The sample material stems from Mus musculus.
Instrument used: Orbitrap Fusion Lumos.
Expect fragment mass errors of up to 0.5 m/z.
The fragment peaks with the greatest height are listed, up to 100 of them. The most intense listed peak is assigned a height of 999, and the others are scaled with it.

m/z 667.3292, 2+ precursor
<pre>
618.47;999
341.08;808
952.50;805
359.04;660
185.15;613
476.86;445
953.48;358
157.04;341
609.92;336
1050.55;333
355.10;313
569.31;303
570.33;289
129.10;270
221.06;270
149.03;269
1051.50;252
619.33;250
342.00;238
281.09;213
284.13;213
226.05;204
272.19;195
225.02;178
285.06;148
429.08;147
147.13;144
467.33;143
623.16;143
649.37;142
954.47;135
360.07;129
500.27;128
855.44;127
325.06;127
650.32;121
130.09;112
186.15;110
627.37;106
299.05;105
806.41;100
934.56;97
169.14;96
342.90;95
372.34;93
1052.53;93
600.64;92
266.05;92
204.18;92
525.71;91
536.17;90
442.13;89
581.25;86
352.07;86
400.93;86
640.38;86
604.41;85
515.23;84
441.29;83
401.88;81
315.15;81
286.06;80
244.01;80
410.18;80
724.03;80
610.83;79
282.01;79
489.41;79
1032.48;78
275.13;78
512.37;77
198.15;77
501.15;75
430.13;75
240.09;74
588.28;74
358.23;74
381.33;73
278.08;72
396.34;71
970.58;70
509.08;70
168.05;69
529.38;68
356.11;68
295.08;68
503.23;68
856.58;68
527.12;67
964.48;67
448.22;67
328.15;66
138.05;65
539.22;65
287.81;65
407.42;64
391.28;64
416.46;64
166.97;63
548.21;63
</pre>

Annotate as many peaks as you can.
y1 +K = 147.13, y2 +K = 275.13, y3 +P = 372.34, y4 +S(+79.97) = 539.22, y8 = 953.48, y9 +P = 1050.55, b2 +SP = 185.15, b3 +V = 284.13, b4 +P = 381.33, y1-H2O = 129.10, y4-H3PO4 = 441.29, y5-H3PO4 = 512.37, y6-H3PO4 = 640.38, y8-H3PO4 = 855.44, y9-H3PO4 = 952.50, y9-H2O = 1032.48, y9-H3PO4++ = 476.86, a2 = 157.04, precursor-H3PO4++ = 618.47, y8-H3PO4 isotope = 856.58, y8 isotope = 954.47, y9 isotope = 1051.50

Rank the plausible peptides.
SPVPSQQAS(+79.97)PKK
Assignment confidence: confident